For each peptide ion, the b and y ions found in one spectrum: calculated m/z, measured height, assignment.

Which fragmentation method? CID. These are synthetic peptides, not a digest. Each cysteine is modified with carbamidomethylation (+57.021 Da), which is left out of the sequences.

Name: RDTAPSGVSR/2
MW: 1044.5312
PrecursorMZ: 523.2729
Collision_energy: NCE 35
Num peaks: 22
175.119 132 y1
253.140 47 y5++
262.151 65 y2
272.135 208 b2
337.185 57 y7++
343.167 97 b7++
361.219 62 y3
373.183 137 b3
392.701 56 b8++
418.241 95 y4
436.217 129 b9++
444.220 254 b4
445.222 226 y9++
505.273 999 y5
541.273 122 b5
602.326 266 y6
673.363 198 y7
685.326 180 b7
774.410 336 y8
784.395 213 b8
871.427 214 b9
889.437 203 y9

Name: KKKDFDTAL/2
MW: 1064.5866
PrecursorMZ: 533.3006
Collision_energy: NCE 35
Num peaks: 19
203.139 33 y2
250.663 1 b4++
257.197 33 b2
304.187 30 y3
324.197 1 b5++
381.711 17 b6++
385.292 45 b3
419.214 11 y4
467.753 999 b8++
469.253 34 y8++
500.319 68 b4
566.282 36 y5
647.388 41 b5
681.309 7 y6
762.414 162 b6
809.404 92 y7
863.462 67 b7
934.499 41 b8
937.499 126 y8

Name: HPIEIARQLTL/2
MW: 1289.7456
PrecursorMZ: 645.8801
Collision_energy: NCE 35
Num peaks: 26
233.150 84 y2
235.119 605 b2
295.668 5 b5++
331.187 60 b6++
348.203 40 b3
409.238 11 b7++
472.282 6 y8++
473.267 57 b8++
474.292 23 y4
477.246 49 b4
528.824 13 y9++
529.809 428 b9++
577.351 999 y10++
580.333 759 b10++
590.330 48 b5
630.393 102 y5
661.367 21 b6
701.430 140 y6
814.515 172 y7
817.468 47 b7
943.557 481 y8
945.526 28 b8
1056.641 976 y9
1058.611 81 b9
1153.694 279 y10
1159.658 1 b10

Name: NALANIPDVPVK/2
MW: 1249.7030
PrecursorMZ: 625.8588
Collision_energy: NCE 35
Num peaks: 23
186.087 8 b2
246.181 20 y2
299.171 221 b3
343.234 518 y3
370.208 157 b4
384.237 49 y7++
441.258 20 y8++
442.302 88 y4
484.251 71 b5
533.319 114 y10++
557.329 27 y5
597.336 818 b6
654.382 999 y6
694.388 15 b7
767.466 182 y7
809.415 48 b8
881.509 409 y8
908.484 517 b9
952.546 326 y9
1005.536 15 b10
1065.630 55 y10
1104.605 96 b11
1136.667 4 y11